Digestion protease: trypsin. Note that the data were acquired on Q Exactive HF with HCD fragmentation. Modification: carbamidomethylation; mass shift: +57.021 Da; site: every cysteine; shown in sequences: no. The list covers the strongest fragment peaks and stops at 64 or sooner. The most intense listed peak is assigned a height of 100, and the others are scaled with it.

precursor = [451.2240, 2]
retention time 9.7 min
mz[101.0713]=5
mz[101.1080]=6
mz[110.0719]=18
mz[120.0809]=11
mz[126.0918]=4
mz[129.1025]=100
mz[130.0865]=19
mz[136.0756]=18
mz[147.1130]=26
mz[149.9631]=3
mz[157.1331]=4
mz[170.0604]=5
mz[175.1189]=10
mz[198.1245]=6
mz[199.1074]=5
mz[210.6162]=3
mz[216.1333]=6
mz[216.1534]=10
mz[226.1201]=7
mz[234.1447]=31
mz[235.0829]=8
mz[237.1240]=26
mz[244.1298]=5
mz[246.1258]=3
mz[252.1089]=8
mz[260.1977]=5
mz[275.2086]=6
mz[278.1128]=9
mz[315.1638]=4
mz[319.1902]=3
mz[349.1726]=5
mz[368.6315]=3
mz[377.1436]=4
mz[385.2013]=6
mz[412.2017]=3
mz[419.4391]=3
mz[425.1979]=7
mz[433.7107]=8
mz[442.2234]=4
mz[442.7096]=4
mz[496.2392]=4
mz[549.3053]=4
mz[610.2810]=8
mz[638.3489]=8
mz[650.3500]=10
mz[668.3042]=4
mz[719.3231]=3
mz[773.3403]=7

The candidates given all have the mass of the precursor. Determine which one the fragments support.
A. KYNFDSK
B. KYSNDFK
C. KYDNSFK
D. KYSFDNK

Choice A (KYNFDSK). In terms of matched b and y ions, the counts are 7 for A, 3 for B, 3 for C and 3 for D.

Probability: 99%
Peak identities: y1 at 147.1130, y2 at 234.1447, y3 at 349.1726, y4 at 496.2392, y5 at 610.2810, y6 at 773.3403, b5 at 668.3042, y1-H2O at 129.1025, y1-NH3 at 130.0865, y2-H2O at 216.1333, a1 at 101.1080, precursor-H2O 2+ at 442.2234, precursor-NH3 2+ at 442.7096, internal NFD at 377.1436, Imm-F at 120.0809, Imm-Y at 136.0756